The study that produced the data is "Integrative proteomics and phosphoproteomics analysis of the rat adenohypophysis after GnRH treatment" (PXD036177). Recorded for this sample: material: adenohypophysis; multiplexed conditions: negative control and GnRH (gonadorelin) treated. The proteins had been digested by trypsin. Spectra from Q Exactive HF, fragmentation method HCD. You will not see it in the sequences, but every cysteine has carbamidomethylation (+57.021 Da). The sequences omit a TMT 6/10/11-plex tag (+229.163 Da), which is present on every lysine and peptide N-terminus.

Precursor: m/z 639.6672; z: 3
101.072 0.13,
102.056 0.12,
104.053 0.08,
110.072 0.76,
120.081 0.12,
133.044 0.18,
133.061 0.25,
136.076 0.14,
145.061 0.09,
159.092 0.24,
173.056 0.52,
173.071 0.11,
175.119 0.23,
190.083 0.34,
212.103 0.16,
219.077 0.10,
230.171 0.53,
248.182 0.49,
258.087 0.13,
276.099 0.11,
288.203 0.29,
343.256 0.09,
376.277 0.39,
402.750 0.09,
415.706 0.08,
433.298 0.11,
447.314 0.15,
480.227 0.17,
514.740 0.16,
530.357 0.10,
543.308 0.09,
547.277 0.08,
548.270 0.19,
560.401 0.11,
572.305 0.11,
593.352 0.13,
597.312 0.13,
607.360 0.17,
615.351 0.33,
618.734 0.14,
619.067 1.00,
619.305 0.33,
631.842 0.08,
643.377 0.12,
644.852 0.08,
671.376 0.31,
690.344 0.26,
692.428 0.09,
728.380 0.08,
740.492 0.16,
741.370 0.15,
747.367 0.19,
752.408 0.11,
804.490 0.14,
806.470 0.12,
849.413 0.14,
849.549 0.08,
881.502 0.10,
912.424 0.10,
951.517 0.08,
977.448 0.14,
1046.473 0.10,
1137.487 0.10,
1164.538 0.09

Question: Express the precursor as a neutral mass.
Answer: Using (m/z − 1.00728) × 3, the mass is 1915.980 Da.

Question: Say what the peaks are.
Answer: 101.072 immonium Q; 102.056 immonium E; 110.072 immonium H; 136.076 immonium Y; 159.092 immonium W; 175.119 y1; 230.171 intact tag; 288.203 y2; 343.256 b1; 593.352 b3; 597.312 y5; 692.428 b4; 806.470 b5; 912.424 y7

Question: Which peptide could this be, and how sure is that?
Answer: IYSVNAQWEHGDLR
Chance of being right: 0.99
Likely co-fragmented peptide: FCPSGAWEHPETLR/3 at m/z 639.32, with 615.351 y5; 752.408 y6; 849.413 b6; 1164.538 b8